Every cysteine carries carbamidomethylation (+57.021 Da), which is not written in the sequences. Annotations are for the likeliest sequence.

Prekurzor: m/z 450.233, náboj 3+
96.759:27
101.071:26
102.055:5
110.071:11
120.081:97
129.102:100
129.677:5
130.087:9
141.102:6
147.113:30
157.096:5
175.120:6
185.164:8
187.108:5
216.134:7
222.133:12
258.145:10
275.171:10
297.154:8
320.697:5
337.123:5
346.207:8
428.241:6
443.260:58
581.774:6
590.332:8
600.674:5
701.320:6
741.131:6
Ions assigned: {"y1": 147.113, "y2": 275.171, "y3": 346.207, "y4": 443.260, "y4++": 222.133, "y5": 590.332, "b2": 187.108, "y1-H2O": 129.102, "y1-NH3": 130.087, "y2-NH3": 258.145, "SK internal": 216.134, "PAQ internal": 297.154, "immonium Q": 101.071, "immonium F": 120.081}
Interpretation: VSKDGSGQFPAQK, very high, 99%
Modifications: none
Intensity explained: 77%
Bond coverage: 6 of 12
Precursor neutral mass: 1347.677 Da
Order not fixed by the main ion series: V1-S2, K3-Q8

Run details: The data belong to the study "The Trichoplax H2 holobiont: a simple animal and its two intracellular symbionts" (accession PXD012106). The sample material stems from Trichoplax sp. H2. The digestion used trypsin. Run on Q Exactive, fragmented with HCD.